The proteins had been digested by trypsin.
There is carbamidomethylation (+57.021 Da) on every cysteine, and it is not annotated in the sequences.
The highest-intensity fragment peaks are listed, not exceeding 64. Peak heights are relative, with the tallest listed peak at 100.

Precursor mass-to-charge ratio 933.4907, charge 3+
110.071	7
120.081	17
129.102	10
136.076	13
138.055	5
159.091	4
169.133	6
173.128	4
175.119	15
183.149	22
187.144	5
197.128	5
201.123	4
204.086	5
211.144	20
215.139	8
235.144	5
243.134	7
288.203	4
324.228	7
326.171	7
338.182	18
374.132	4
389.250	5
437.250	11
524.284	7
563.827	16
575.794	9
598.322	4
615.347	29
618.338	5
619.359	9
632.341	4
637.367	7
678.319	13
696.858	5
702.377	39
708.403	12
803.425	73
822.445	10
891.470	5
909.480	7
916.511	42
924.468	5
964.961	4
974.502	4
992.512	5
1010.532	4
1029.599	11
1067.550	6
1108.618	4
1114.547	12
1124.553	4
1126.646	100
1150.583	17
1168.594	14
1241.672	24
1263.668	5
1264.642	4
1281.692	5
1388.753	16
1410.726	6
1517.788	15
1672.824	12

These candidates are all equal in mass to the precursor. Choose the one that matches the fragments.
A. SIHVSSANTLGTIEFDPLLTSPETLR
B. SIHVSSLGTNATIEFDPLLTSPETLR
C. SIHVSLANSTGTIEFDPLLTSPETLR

C.

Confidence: 0.99
Explained peaks:
110.071,imm(H)
120.081,imm(F)
173.128,a2
175.119,y1
183.149,PL-CO internal
187.144,TI-CO internal
197.128,TI-H2O internal
201.123,b2
211.144,PL internal
215.139,TI internal
243.134,IE internal
288.203,y2
324.228,PLL internal
326.171,DPL internal
338.182,b3
389.250,y3
437.250,b4
524.284,b5
563.827,y10 2+
575.794,b12-H2O 2+
598.322,y5-NH3
615.347,y5
619.359,b6-H2O
632.341,b13-H2O 2+
637.367,b6
696.858,b14-H2O 2+
702.377,y6
708.403,b7
803.425,y7
822.445,b8
891.470,b9-H2O
909.480,b9
916.511,y8
992.512,b10-H2O
1010.532,b10
1029.599,y9
1067.550,b11
1126.646,y10
1150.583,b12-H2O
1168.594,b12
1241.672,y11
1263.668,b13-H2O
1264.642,b13-NH3
1281.692,b13
1388.753,y12
1410.726,b14
1517.788,y13
1672.824,b16